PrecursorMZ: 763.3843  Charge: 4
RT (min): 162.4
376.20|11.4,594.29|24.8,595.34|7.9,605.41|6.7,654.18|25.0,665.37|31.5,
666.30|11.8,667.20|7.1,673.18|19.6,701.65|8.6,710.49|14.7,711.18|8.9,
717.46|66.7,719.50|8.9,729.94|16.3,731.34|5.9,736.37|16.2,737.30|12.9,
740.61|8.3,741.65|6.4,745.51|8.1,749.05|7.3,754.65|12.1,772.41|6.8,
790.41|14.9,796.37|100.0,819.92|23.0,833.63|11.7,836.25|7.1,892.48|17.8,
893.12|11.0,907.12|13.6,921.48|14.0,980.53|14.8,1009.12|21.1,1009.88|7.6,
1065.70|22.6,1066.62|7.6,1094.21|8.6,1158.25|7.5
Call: (+229.16)-HQHVFDETTLNNFM(+15.99)GLGQAAW(+31.99)K(+229.16)
ID confidence: 90%
Modified residues: a TMT 6/10/11-plex tag on the N-terminus, oxidation on M14, dioxidation on W21 and a TMT 6/10/11-plex tag on K22 | Formula: C130[13C]8H206N34[15N]2O40S | Precursor mass error: -1.3 ppm | Explained intensity: 63% | Backbone bonds with an ion: 12 of 21 | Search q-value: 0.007 | Taxon: Mus musculus
Marked peaks: y(1) +K(+229.16) (376.20); y(2) +W(+31.99) (594.29); y(3) +A (665.37); y(4) +A (736.37); y(6) +GQ (921.48); b(4) (731.34); b(10)++ (719.50); b(12)++ +NN (833.63); b(13)++ +F (907.12); b(14)++ +M(+15.99) (980.53); b(15)++ +G (1009.12); b(15)+++ (673.18); b(16)++ +L (1065.70); b(17)++ +G (1094.21); b(17)+++ (729.94); b(18)++ +Q (1158.25); b(18)+++ (772.41); b(19)+++ +A (796.37); b(20)+++ +A (819.92); b(21)+++ +W(+31.99) (892.48); y(2) M+1 (595.34); y(3) M+1 (666.30)

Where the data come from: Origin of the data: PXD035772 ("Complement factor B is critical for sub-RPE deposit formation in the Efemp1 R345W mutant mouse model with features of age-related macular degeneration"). The biological material was derived from Mus musculus. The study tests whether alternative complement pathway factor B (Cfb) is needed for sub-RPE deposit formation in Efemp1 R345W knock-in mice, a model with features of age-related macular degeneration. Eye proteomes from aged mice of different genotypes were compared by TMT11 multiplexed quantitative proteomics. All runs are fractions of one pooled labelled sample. Peptides were produced with trypsin as the protease. Note that the data were acquired on Orbitrap Fusion Lumos with CID fragmentation. Fragments were measured at unit resolution, so match them within 0.5 m/z.